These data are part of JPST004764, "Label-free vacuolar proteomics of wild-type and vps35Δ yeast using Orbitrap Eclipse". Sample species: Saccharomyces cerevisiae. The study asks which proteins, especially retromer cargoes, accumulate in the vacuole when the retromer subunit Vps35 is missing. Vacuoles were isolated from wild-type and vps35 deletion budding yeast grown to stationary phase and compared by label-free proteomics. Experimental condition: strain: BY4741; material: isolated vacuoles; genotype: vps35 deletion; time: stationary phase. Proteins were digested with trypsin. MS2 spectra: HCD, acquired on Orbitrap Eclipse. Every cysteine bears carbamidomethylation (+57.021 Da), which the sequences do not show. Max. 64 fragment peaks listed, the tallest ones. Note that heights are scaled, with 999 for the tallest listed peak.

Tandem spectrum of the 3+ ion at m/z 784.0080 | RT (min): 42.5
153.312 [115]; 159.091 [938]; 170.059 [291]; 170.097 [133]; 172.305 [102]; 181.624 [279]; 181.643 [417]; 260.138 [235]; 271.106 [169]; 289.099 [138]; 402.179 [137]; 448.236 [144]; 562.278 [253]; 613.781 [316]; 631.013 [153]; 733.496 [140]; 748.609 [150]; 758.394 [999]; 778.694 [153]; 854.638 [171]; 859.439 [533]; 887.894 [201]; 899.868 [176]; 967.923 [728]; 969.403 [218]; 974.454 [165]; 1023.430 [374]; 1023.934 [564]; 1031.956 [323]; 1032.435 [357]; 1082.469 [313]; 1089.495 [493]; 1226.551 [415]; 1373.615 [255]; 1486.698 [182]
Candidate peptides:
1. WTQCCQLFHDDTPVNCLR (confidence 0.99)
PTMs: only the fixed ones; Mass error: -2.9 ppm; Explained intensity: 71%; Backbone bonds with an ion: 13 of 17; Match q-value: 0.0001; Species: Saccharomyces cerevisiae; Neutral mass: 2349.002 Da
Assigned peaks: 159.09 (Imm-W), 260.14 (a2), 402.18 (int. CQL), 448.24 (y3), 562.28 (y4), 613.78 (y10++), 758.39 (y6), 859.44 (y7), 887.89 (y14++), 967.92 (y15++), 974.45 (y8), 1023.43 (y16-NH3++), 1023.93 (y16-NH3++ isotope), 1031.96 (y16++), 1082.47 (y17++), 1089.50 (y9), 1226.55 (y10), 1373.62 (y11), 1486.70 (y12)